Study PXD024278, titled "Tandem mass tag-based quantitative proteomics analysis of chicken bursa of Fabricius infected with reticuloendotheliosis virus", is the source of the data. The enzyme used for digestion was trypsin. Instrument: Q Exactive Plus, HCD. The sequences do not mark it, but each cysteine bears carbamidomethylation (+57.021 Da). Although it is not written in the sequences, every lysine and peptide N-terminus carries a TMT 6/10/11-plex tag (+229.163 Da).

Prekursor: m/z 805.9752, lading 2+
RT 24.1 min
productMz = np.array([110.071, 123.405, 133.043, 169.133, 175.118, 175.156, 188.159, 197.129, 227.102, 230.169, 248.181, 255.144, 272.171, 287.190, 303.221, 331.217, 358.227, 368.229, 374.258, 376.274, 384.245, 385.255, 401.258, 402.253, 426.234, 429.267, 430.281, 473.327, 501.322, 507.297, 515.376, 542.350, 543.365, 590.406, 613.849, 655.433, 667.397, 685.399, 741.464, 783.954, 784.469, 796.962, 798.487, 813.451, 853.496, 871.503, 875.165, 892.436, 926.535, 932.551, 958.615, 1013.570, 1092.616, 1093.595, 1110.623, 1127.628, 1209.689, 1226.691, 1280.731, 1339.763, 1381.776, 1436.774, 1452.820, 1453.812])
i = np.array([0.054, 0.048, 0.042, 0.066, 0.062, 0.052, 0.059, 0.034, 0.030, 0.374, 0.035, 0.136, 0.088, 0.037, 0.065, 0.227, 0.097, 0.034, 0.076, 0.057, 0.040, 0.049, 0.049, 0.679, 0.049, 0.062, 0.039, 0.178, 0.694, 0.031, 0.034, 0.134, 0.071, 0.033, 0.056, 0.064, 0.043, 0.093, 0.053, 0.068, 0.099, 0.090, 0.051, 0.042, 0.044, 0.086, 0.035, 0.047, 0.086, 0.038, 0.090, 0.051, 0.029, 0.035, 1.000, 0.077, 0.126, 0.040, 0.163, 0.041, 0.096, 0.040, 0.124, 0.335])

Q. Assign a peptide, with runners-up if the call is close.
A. TAVPSLQSNVLPR
Reliability: 0.99

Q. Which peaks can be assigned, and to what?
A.
175.12 y1
272.17 y2
385.26 y3
813.45 y7
1110.62 y10
1209.69 y11
1280.73 y12
331.22 b1
402.25 b2
501.32 b3
685.40 b5
798.49 b6
1013.57 b8
1127.63 b9
1226.69 b10
1339.76 b11
255.14 y2-NH3
368.23 y3-NH3
1092.62 y10-H2O
1093.60 y10-NH3
384.25 b2-H2O
667.40 b5-H2O
303.22 a1
374.26 a2
473.33 a3
796.96 parent-H2O^2+
169.13 VP-CO internal
197.13 VP internal
426.23 PSLQ internal
230.17 cleaved tag